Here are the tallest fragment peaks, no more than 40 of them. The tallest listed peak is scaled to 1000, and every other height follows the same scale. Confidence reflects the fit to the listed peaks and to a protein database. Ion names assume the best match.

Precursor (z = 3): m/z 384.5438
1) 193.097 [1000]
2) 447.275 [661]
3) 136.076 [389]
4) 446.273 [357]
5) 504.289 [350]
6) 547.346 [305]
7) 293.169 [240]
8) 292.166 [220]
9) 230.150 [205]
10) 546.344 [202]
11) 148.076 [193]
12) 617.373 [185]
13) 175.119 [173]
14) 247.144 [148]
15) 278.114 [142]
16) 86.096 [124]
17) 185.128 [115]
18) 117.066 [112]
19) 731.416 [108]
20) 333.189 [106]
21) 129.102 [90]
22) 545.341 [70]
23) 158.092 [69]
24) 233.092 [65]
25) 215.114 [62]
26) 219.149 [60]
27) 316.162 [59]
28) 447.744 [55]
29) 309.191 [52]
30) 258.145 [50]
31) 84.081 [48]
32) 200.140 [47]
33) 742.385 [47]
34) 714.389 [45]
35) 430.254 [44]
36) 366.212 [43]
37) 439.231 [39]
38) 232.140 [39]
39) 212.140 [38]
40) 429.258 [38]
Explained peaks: 175.119: y1 +R, 504.289: y5, 617.373: y6 +L, 309.191: y6²⁺, 731.416: y7 +N, 366.212: y7²⁺, 447.744: y8²⁺ +Y, 258.145: b2 +(cam)-SL, 158.092: y1-NH3, 429.258: y4-H2O, 714.389: y7-NH3, 439.231: y8-NH3²⁺, 117.066: a1, 230.150: a2, 278.114: internal-YN, 84.081: imm(K-NH3), 86.096: imm(L/I), 136.076: imm(Y)
Plausible peptides:
- (cam)-SLYNLGGSKR | more likely than not
Neutral mass: 1150.610 Da

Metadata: This sample is of Mus musculus origin. Recorded for this sample: material: keratinocytes; genotype: Cre-inducible TurboID-MAP3K1 transgenic. Proteolytic enzyme: trypsin. Data were collected with HCD fragmentation on Orbitrap Eclipse.